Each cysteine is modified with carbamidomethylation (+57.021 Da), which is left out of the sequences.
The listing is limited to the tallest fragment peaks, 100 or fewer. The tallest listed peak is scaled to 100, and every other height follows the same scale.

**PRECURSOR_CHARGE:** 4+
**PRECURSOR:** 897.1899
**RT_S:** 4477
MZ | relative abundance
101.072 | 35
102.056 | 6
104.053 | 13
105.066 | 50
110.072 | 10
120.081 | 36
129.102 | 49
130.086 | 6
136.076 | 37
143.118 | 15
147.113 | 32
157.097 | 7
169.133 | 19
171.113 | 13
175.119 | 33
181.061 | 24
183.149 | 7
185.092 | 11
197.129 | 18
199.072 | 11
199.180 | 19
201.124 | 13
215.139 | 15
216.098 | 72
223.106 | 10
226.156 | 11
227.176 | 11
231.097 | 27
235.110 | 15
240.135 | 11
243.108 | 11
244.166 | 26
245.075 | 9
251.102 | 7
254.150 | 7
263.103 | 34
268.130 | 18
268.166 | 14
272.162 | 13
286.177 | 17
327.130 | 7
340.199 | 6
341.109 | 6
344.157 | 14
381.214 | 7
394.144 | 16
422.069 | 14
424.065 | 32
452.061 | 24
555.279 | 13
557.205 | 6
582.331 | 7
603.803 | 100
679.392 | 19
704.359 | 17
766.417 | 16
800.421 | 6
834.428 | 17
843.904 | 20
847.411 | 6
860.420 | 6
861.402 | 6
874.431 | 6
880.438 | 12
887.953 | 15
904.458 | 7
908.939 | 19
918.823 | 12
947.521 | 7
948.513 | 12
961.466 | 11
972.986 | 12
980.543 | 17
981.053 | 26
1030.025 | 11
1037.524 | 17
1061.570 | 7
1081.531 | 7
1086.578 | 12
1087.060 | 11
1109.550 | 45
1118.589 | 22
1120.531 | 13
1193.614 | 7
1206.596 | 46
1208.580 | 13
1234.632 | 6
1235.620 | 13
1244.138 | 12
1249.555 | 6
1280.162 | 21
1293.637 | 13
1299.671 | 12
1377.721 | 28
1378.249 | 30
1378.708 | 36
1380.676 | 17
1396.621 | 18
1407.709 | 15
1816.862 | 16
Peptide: SQQNDEEPVATSQLLKPHTTSSPPDMSPFFLR via the M+1 peak, probability 90%
Molecular formula: C156H242N42O53S
Backbone bonds with an ion: 15 of 31
From protein: E3 ubiquitin-protein ligase UBR4 (UBR4, Q5T4S7)
Taxon: Homo sapiens
Precursor neutral mass: 3584.730 Da (M+1 peak)
Order not fixed by the main ion series: S1-Q2, N4-E7, P8-A10, S12-L15, H18-T20, P24-M26, P28-L31
Labelled peaks: 101.072 = immonium Q; 102.056 = immonium E; 104.053 = immonium M; 110.072 = immonium H; 120.081 = immonium F; 175.119 = y1; 199.072 = b2-NH3; 216.098 = b2; 254.150 = internal VAT-H2O; 268.166 = internal PVA; 272.162 = internal VAT; 327.130 = b3-NH3; 340.199 = y5++; 344.157 = b3; 555.279 = y9++; 603.803 = y10++; 679.392 = y5; 766.417 = y6; 860.420 = y15++; 880.438 = y7-NH3; 908.939 = y16++; 918.823 = y25+++; 972.986 = y17++; 1109.550 = y9; 1193.614 = y21++; 1206.596 = y10; 1235.620 = y22-NH3++; 1244.138 = y22++; 1293.637 = y11; 1377.721 = y25++; 1380.676 = y12; 1816.862 = y16

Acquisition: This sample is of Homo sapiens origin. Recorded for this sample: material: liver tissue; method: LC-MS/MS, Q Exactive HF. Digestion was done with trypsin. Fragmentation: HCD.